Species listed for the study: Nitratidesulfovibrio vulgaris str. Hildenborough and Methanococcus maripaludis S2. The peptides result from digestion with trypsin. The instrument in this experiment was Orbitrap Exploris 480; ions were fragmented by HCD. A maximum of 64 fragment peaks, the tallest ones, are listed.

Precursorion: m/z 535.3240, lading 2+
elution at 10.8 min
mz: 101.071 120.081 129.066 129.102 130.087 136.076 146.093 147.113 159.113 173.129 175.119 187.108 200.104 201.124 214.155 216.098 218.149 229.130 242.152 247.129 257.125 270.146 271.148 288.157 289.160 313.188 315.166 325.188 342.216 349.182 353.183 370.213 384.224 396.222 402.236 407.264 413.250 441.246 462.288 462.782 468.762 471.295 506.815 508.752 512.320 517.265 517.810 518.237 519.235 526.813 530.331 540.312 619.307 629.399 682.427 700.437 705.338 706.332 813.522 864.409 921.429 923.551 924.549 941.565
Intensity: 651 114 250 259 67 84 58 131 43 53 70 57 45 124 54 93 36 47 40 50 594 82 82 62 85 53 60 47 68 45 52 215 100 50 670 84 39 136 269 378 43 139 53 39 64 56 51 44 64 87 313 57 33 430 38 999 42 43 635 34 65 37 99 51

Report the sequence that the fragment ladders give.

The precursor's neutral mass is 1068.633 Da, given m/z 535.3240 and charge 2+.

We read the y series from the C-terminus, starting from water plus a proton (19.018):
y1 147.113: +128.095 = K
y2 218.149: +71.036 = A
y4 402.236: +184.087 = possibly P + S (order not shown)
y5 530.331: +128.095 = K
y6 629.399: +99.068 = V
y7 700.437: +71.038 = A
y8 813.522: +113.085 = L/I
Last y -> MH+ (whole peptide): 256.12 = maybe Q + Q

We read the b series from the N-terminus, starting from a proton (1.007):
b? 129.066: +128.059 = possibly Q, or A + G (order not shown)
b? 257.125: +128.059 = Q
b? 370.213: +113.088 = L/I
b? 441.246: +71.033 = A
b? 540.312: +99.066 = V

So far the sequence reads {128.059}QLAVK{184.087}AK, with masses in place of the unread parts. Each L may be isoleucine.

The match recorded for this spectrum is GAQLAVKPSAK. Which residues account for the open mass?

The gap of 128.059 is GA, calculated 128.059.
The gap of 184.087 is PS, calculated 184.085.
The whole peptide comes to 1068.629 Da, against 1068.633 measured.

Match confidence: high
Explained peaks:
700.437  y7+
402.236  y4+
101.071  a2+
813.522  y8+
257.125  b3+
629.399  y6+
462.782  y9-NH3++
530.331  y5+
462.288  y9-H2O++
129.102  y1-H2O+
129.066  b2+
370.213  b4+
471.295  y9++
441.246  b5+
147.113  y1+
201.124  y2-NH3+
384.224  y4-H2O+
924.549  y9-NH3+
526.813  precursor-NH3++
407.264  y8++
342.216  a4+
130.087  y1-NH3+
512.320  y5-H2O+
288.157  y3-NH3+
540.312  b6+
214.155  internal QL-CO
506.815  y10++
313.188  internal AQL
353.183  b4-NH3+
229.130  a3+
200.104  internal AQ
242.152  internal QL
413.250  a5+
682.427  y7-H2O+
218.149  y2+